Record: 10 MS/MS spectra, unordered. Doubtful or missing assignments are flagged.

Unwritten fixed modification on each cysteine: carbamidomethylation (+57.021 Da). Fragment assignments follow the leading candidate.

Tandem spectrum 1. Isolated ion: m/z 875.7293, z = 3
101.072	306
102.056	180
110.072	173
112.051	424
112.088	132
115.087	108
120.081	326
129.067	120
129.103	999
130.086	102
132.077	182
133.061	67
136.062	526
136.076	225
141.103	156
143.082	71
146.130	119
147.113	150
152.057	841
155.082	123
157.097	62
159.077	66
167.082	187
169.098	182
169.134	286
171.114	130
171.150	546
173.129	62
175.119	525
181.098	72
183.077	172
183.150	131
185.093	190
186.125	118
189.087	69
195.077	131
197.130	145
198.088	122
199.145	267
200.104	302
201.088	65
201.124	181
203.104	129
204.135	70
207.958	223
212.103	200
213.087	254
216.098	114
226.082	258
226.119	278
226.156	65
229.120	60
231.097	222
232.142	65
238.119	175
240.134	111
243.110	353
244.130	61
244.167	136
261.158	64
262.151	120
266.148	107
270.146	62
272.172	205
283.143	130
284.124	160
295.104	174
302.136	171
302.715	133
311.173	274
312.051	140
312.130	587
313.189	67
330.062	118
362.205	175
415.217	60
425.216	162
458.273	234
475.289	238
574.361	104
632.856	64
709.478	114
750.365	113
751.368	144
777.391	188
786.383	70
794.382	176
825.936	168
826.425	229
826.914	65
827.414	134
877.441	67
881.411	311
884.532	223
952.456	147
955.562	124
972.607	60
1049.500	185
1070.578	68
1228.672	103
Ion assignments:
175.119	y1 +R
794.382	y7
881.411	y8 +S
952.456	y9 +A
1049.500	y10 +P
199.145	b2 +VV
171.150	a2
101.072	Imm-Q
102.056	Imm-E
110.072	Imm-H
112.088	Imm-R-NH3
120.081	Imm-F
Match: VVETANQHLSAMQS[Phospho]PASSNSSPFR
Estimated probability: 0.65
Competing matches: VVETANQHLS[Phospho]AMQSPASSNSSPFR - 0.15; VVET[Phospho]ANQHLSAMQSPASSNSSPFR - 0.05
Protein match: C2H2 transcription factor (rpn-4, Q1K4S1) | Residues: 347-370

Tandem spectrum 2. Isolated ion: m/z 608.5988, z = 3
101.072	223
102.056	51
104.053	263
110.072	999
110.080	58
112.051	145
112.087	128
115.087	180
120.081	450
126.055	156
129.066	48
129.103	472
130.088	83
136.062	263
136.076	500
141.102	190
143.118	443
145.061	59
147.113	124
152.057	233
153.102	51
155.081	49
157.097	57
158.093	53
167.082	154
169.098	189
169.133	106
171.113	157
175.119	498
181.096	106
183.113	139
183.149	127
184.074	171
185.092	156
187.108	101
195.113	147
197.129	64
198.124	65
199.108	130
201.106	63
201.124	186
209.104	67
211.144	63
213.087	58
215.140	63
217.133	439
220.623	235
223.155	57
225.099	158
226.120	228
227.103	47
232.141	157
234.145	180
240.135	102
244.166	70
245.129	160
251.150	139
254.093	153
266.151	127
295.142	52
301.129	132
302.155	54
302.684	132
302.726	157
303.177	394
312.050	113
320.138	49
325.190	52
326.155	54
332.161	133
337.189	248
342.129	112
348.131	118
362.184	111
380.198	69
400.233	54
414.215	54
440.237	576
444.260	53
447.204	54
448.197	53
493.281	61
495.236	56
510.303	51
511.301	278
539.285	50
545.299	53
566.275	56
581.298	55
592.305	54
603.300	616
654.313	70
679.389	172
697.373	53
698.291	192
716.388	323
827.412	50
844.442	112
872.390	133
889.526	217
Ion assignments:
175.119	y1 +R
232.141	y2 +G
303.177	y3 +A
440.237	y4 +H
220.623	y4^2
603.300	y5 +Y
302.155	y5^2
716.388	y6 +L
844.442	y7 +Q
145.061	b2 +SG
158.093	y1-NH3
827.412	y7-NH3
414.215	y7-NH3^2
448.197	b5-H2O
698.291	b7-H3PO4
101.072	Imm-Q
110.072	Imm-H
112.087	Imm-R-NH3
136.076	Imm-Y
Match: SGPSHYS[Phospho]PSQLYHAGR
Estimated probability: 0.75
Competing matches: SGPS[Phospho]HYSPSQLYHAGR - 0.15; SGPSHYSPS[Phospho]QLYHAGR - 0.05
Protein match: C2H2-type domain-containing protein (NCU08159, Q7S4J1) | Residues: 323-338

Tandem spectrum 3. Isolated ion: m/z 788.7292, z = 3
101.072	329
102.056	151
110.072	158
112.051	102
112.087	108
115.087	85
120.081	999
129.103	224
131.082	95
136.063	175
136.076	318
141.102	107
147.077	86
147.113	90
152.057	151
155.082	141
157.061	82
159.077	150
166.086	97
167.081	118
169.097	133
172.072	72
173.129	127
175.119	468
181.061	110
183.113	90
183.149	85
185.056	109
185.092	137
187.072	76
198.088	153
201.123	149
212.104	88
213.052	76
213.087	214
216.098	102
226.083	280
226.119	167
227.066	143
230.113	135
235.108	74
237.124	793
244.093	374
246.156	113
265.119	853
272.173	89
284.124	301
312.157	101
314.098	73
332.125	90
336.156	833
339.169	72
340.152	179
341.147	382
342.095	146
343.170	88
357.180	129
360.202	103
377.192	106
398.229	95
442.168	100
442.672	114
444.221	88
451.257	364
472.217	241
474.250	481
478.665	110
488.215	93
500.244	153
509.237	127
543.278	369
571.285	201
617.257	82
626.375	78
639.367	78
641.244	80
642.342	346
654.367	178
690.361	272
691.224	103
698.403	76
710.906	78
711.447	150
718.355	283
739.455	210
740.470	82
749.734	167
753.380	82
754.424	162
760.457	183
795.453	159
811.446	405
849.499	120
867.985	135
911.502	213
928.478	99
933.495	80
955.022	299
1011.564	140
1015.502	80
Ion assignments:
175.119	y1 +R
360.202	y3 +AN
698.403	y6 +PQI
795.453	y7 +P
398.229	y7^2
626.375	b6
739.455	b7 +I
343.170	y3-NH3
101.072	Imm-Q
112.087	Imm-R-NH3
136.076	Imm-Y
Match: RPLSTAIPSY[Phospho]QTSSPPQIANR
Estimated probability: 0.60
Competing matches: RPLSTAIPSYQTSS[Phospho]PPQIANR - 0.15; RPLSTAIPS[Phospho]YQTSSPPQIANR - 0.10
Protein match: LPXTG-motif cell wall anchor domain-containing protein (NCU06253, Q7SB60) | Residues: 483-503

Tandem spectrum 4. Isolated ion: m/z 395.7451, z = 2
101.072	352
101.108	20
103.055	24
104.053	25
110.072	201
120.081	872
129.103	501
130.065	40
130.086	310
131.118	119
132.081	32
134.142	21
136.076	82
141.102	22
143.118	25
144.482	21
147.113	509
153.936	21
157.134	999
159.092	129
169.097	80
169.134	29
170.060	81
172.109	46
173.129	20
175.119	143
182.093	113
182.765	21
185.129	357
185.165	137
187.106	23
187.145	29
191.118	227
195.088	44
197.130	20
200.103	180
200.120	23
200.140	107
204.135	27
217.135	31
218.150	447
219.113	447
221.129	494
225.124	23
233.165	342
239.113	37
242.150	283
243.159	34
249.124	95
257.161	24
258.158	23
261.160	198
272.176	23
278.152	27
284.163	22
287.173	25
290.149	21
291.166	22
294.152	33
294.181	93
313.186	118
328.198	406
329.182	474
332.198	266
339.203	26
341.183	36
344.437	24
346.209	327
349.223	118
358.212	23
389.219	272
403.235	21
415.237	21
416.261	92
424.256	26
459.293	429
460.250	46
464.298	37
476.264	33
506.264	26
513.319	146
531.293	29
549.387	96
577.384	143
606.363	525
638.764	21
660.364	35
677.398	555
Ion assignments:
147.113	y1 +K
218.150	y2 +A
346.209	y3 +Q
459.293	y4 +L
606.363	y5 +F
677.398	y6 +A
339.203	y6^2
185.129	b2 +IA
332.198	b3 +F
129.103	y1-H2O
130.086	y1-NH3
200.140	y2-H2O
328.198	y3-H2O
329.182	y3-NH3
157.134	a2
172.109	QA-CO internal
191.118	AF-CO internal
200.103	QA internal
219.113	AF internal
233.165	FL-CO internal
242.150	LQ internal
261.160	FL internal
313.186	LQA internal
389.219	FLQ internal
101.072	Imm-Q
101.108	Imm-K
120.081	Imm-F
Match: IAFLQAK
Estimated probability: 0.99
Competing matches: none in contention
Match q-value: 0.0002

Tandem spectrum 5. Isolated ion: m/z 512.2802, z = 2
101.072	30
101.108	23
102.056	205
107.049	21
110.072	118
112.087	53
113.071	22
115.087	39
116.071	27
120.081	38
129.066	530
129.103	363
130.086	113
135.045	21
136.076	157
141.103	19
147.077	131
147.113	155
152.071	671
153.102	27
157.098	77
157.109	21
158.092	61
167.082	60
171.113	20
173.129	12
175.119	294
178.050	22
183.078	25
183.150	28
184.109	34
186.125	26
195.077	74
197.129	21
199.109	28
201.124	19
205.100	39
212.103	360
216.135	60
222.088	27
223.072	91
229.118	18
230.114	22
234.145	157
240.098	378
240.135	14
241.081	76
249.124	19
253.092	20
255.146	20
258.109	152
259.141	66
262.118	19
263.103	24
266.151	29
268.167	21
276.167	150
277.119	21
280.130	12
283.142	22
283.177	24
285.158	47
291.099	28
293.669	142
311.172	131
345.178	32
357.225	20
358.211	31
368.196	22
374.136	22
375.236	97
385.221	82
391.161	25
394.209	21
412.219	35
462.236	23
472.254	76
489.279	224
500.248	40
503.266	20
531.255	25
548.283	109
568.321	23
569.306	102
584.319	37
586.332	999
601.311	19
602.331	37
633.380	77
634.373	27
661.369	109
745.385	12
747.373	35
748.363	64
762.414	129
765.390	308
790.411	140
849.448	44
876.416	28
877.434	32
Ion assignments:
147.113	y1 +K
234.145	y2 +S
385.221	b3 +RVE
548.283	b4 +Y
661.369	b5 +L
790.411	b6 +E
129.103	y1-H2O
130.086	y1-NH3
216.135	y2-H2O
345.178	y3-H2O
368.196	b3-NH3
531.255	b4-NH3
357.225	a3
762.414	a6
101.108	Imm-K
102.056	Imm-E
112.087	Imm-R-NH3
136.076	Imm-Y
Match: RVEYLESK
Estimated probability: 0.90
Competing matches: none in contention
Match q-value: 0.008 | Protein match: HOOK N-terminal domain-containing protein (NCU01549, Q1K4Y5) | Residues: 392-399

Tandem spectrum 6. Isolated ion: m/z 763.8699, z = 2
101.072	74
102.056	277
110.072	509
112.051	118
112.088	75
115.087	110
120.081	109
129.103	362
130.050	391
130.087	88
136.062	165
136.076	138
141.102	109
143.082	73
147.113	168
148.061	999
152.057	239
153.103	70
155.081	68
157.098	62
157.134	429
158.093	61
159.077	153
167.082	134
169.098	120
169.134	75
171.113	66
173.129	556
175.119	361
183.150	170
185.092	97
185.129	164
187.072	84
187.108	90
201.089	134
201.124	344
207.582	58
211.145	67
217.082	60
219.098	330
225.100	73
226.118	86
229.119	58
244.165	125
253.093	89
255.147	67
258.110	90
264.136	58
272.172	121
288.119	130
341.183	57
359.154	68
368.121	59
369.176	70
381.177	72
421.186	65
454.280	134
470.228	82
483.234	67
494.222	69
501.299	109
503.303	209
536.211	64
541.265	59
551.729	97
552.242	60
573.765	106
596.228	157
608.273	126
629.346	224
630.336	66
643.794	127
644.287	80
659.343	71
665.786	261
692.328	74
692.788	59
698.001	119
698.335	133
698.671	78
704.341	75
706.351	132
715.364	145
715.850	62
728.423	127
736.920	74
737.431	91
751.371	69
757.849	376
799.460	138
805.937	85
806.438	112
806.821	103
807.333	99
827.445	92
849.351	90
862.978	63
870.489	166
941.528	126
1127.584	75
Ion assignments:
147.113	y1 +K
503.303	y4 +PMK
201.124	b2 +SL
129.103	y1-H2O
130.087	y1-NH3
629.346	y6-H3PO4
728.423	y7-H3PO4
799.460	y8-H3PO4
870.489	y9-H3PO4
941.528	y10-H3PO4
1127.584	y12-H3PO4
341.183	b4-H2O
470.228	b5-H2O
541.265	b6-H2O
173.129	a2
102.056	Imm-E
Match: SLTGEAAAVGS[Phospho]PMKK
Estimated probability: 0.99
Competing matches: none in contention
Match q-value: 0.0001 | Protein match: DUF7918 domain-containing protein (NCU04761, Q7S692) | Residues: 501-515

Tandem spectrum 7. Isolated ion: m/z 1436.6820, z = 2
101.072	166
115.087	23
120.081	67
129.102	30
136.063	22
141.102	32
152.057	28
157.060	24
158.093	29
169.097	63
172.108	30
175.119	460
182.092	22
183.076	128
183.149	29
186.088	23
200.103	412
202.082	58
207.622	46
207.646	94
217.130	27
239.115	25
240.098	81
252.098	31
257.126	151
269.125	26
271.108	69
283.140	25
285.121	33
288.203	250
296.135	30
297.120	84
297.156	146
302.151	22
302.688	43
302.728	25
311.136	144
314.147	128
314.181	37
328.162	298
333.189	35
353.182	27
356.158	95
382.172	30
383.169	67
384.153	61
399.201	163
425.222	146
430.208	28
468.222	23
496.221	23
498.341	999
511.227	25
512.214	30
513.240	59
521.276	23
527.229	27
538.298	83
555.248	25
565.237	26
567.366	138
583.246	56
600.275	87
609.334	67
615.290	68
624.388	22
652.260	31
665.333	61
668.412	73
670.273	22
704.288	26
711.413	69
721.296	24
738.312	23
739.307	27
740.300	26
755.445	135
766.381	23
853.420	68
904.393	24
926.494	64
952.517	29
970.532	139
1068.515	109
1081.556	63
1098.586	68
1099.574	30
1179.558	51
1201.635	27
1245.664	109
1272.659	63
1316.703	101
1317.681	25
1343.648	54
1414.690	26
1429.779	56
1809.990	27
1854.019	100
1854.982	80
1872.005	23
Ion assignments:
175.119	y1 +R
288.203	y2 +L
498.341	y4 +PI
665.333	y5 +S[Phospho]
766.381	y6 +T
853.420	y7 +S
1068.515	y9 +SQ
1343.648	y11 +FQ
1414.690	y12 +A
200.103	b2 +AQ
328.162	b3 +Q
399.201	b4 +A
513.240	b5 +N
600.275	b6 +S
158.093	y1-NH3
567.366	y5-H3PO4
668.412	y6-H3PO4
755.445	y7-H3PO4
970.532	y9-H3PO4
1098.586	y10-H3PO4
1179.558	y10-NH3
1245.664	y11-H3PO4
1316.703	y12-H3PO4
1429.779	y13-H3PO4
1854.019	y17-H3PO4
182.092	b2-H2O
183.076	b2-NH3
311.136	b3-NH3
382.172	b4-NH3
496.221	b5-NH3
583.246	b6-NH3
670.273	b7-NH3
904.393	b9-NH3
172.108	a2
141.102	PA-CO internal
169.097	PA internal
186.088	AN internal
202.082	NS internal
257.126	QQ internal
297.156	PAQ internal
314.147	QAN internal
538.298	PAQQL internal
609.334	PAQQLA internal
101.072	Imm-Q
120.081	Imm-F
Match: AQQANSSSFPAQQLAFQSQSTS[Phospho]PILR
Estimated probability: 0.99
Competing matches: none in contention
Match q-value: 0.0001 | Protein match: Transcription factor MST12 (pp-1, Q1K623) | Residues: 208-233

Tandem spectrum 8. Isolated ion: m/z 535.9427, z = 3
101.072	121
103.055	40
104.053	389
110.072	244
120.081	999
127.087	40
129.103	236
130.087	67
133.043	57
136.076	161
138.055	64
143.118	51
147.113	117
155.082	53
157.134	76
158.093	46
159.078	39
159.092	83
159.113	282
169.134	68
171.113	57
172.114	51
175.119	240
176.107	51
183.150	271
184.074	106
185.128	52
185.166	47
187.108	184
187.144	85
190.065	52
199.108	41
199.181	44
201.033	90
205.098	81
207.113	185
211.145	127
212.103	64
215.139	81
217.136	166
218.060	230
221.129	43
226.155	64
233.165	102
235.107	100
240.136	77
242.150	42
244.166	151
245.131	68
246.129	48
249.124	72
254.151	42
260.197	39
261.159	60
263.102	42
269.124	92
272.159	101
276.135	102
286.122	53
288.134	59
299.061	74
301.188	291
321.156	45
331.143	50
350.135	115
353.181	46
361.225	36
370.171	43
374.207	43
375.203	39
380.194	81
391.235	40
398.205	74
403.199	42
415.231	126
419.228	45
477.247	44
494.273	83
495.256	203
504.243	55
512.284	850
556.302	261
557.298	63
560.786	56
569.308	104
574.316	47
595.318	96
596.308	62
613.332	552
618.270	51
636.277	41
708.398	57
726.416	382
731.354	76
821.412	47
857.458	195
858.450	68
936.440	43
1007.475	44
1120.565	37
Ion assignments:
147.113	y1 +K
244.166	y2 +P
301.188	y3 +G
415.231	y4 +N
512.284	y5 +P
613.332	y6 +T
726.416	y7 +I
857.458	y8 +M
218.060	b2 +GC
331.143	b3 +L
636.277	b6 +FTG
129.103	y1-H2O
130.087	y1-NH3
226.155	y2-H2O
398.205	y4-NH3
495.256	y5-NH3
595.318	y6-H2O
596.308	y6-NH3
618.270	b6-H2O
731.354	b7-H2O
190.065	a2
127.087	GP-CO internal
143.118	GL-CO internal
155.082	GP internal
159.078	TG internal
171.113	GL internal
187.144	IT-CO internal
199.108	TP internal
212.103	PN internal
215.139	IT internal
217.136	LM-CO internal
221.129	FT-CO internal
233.165	LF-CO internal
245.131	LM internal
249.124	FT internal
254.151	TGL-H2O internal
261.159	LF internal
269.124	PNG internal
272.159	TGL internal
370.171	TPNG internal
403.199	TGLM internal
419.228	LFTG internal
104.053	Imm-M
120.081	Imm-F
133.043	Imm-C(cam)
Match: GCLFTGLMITPNGPK
Estimated probability: 0.99
Competing matches: none in contention
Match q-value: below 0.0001 | Protein match: Phosphoribosylformylglycinamidine cyclo-ligase (NCU00177, Q7RXB0) | Residues: 272-286

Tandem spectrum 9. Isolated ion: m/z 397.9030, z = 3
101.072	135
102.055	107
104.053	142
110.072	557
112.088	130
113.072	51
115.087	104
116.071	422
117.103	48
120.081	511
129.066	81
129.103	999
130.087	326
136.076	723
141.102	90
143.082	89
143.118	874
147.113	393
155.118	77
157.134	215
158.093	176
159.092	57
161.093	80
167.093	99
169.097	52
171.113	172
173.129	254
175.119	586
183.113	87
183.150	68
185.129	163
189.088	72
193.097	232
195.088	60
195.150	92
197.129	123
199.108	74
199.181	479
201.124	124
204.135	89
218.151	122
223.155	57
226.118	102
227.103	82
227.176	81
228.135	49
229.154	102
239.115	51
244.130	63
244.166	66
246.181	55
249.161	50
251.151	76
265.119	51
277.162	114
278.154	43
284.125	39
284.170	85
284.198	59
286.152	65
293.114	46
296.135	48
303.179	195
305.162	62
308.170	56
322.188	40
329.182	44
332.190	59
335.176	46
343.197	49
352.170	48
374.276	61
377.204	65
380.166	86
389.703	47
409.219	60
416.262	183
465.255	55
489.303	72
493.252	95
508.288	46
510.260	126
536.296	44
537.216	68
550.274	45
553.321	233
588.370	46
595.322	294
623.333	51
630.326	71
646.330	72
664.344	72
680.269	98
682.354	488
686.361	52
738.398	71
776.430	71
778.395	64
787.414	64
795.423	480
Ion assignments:
175.119	y1 +R
303.179	y2 +Q
416.262	y3 +I
553.321	y4 +H
277.162	y4^2
738.398	y6 +GQ
795.423	y7 +G
227.176	b2 +II
284.198	b3 +G
776.430	b8
158.093	y1-NH3
286.152	y2-NH3
536.296	y4-NH3
664.344	y5-NH3
778.395	y7-NH3
389.703	y7-NH3^2
199.181	a2
228.135	GIG internal
380.166	GGQH internal
101.072	Imm-Q
110.072	Imm-H
112.088	Imm-R-NH3
Match: IIGIGGQHIQR
Estimated probability: 0.99
Competing matches: none in contention
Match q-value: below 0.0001 | Protein match: KH domain-containing protein (NCU05266, Q7S859) | Residues: 569-579

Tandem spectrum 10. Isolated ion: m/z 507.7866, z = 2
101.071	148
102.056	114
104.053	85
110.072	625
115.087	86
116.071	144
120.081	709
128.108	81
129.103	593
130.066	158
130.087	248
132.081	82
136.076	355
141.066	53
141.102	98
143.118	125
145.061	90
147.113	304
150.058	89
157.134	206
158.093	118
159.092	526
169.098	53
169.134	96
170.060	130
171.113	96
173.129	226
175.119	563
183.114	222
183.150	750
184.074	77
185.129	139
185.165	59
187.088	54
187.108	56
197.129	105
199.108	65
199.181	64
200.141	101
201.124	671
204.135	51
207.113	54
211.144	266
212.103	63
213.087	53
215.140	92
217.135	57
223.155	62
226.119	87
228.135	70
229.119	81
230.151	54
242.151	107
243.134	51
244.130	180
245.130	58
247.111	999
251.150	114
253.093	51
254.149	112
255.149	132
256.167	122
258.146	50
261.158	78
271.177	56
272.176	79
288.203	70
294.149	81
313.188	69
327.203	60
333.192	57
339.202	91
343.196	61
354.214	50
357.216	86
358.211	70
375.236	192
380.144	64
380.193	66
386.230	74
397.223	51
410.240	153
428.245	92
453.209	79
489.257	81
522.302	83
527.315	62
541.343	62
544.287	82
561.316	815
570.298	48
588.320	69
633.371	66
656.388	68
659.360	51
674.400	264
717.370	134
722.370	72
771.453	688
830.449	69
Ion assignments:
175.119	y1 +R
288.203	y2 +I
375.236	y3 +S
561.316	y4 +W
674.400	y5 +I
771.453	y6 +P
386.230	y6^2
145.061	b2 +SG
244.130	b3 +V
158.093	y1-NH3
271.177	y2-NH3
358.211	y3-NH3
544.287	y4-NH3
656.388	y5-H2O
226.119	b3-H2O
254.149	GVP internal
397.223	PIW internal
159.092	Imm-W
Match: SGVPIWSIR
Estimated probability: 0.90
Competing matches: none in contention
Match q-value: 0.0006 | Protein match: PAN2-PAN3 deadenylation complex catalytic subunit pan2 (par-1, P0C581) | Residues: 96-104

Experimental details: The sample was taken from Neurospora crassa. Proteins were subjected to digestion with trypsin. Spectrometer: Q Exactive.